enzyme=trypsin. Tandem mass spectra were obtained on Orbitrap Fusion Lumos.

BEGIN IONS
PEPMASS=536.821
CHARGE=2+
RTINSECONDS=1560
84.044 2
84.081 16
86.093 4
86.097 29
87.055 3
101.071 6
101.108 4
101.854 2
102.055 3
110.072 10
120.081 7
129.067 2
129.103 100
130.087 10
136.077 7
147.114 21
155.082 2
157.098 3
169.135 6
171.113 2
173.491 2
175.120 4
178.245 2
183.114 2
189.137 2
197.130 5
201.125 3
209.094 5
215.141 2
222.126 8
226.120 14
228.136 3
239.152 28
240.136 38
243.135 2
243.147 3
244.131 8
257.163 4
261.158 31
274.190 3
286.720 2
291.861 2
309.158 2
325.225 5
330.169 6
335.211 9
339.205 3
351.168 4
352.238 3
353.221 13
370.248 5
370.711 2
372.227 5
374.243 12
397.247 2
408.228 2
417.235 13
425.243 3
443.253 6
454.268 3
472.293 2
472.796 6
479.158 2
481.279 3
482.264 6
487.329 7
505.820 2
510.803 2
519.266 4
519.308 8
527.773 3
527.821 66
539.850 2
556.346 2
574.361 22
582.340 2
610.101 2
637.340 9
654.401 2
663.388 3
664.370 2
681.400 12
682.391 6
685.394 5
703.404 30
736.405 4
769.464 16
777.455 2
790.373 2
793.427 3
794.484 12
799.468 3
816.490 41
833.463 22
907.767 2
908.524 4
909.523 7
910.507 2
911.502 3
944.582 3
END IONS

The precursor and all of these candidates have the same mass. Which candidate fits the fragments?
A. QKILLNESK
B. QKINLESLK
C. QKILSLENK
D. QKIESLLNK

The answer is D.

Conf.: 99%
Marked peaks: [(129.103, "y1-H2O"), (527.821, "precursor-H2O++"), (816.490, "y7"), (240.136, "b2-NH3"), (261.158, "y2"), (703.404, "y6"), (86.097, "immonium L/I"), (239.152, "b2-H2O"), (574.361, "y5"), (147.114, "y1"), (84.081, "immonium K-NH3"), (353.221, "b3-NH3"), (374.243, "y3"), (794.484, "b7-H2O"), (681.400, "b6-H2O"), (130.087, "y1-NH3"), (244.131, "y2-NH3"), (487.329, "y4"), (482.264, "b4-NH3"), (330.169, "int(IES)"), (101.071, "a1"), (443.253, "int(IESL)"), (472.796, "y8++"), (685.394, "y6-H2O"), (370.248, "b3"), (908.524, "b8-H2O"), (101.108, "immonium K"), (257.163, "b2"), (481.279, "b4-H2O"), (87.055, "immonium N"), (799.468, "y7-NH3"), (352.238, "b3-H2O"), (201.125, "int(SL)"), (228.136, "int(LN)"), (243.147, "y2-H2O"), (102.055, "immonium E"), (944.582, "y8"), (243.135, "int(IE)"), (556.346, "y5-H2O"), (215.141, "int(IE-CO)"), (84.044, "immonium E-H2O"), (183.114, "int(SL-H2O)")]